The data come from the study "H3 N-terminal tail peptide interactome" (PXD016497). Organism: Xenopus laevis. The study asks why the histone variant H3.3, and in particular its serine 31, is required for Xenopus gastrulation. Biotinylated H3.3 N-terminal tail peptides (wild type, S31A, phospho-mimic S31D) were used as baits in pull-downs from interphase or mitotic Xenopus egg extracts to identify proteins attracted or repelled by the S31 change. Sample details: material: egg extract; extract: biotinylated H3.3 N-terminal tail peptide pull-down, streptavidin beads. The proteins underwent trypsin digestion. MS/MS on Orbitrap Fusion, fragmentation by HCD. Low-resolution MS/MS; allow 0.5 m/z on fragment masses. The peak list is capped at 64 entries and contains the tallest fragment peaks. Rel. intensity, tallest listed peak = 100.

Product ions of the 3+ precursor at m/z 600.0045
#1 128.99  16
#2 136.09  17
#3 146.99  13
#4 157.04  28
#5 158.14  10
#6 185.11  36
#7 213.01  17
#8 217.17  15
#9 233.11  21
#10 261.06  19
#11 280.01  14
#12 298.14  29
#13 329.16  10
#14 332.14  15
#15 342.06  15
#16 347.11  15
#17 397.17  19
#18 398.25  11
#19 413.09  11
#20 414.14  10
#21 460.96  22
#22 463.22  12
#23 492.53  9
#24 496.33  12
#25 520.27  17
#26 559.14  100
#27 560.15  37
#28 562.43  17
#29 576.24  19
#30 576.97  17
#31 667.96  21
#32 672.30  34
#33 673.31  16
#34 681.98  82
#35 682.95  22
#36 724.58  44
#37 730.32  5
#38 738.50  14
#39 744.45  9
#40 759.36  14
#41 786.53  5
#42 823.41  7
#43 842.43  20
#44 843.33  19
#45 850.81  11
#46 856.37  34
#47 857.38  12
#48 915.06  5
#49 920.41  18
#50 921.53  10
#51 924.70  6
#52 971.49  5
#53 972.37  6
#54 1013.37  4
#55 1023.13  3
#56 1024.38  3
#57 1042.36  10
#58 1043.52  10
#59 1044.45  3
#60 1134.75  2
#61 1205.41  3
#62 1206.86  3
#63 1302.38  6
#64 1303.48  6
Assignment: ALIVVPYAEGIIPDEAK
Reliability: 99%
PTMs: none
Formula: C84H136N18O25
Monoisotopic mass: 1796.9924 Da
Precursor error: -0.4 ppm
Share of listed intensity explained: 39%
Cleavages seen: 13 of 16
Measured neutral mass: 1796.992 Da
Residues the ladder does not order: A1-L2, P13-D14, E15-A16
Assignments: 128.99 y1-18 | 136.09 imm. Y | 146.99 y1 | 157.04 a2 | 185.11 b2 | 298.14 b3 | 329.16 y3-18 | 347.11 y3 | 397.17 b4 | 496.33 b5 | 559.14 y5 | 560.15 y5+i | 672.30 y6 | 673.31 y6+i | 842.43 y8 | 971.49 y9 | 1013.37 b10 | 1042.36 y10 | 1205.41 y11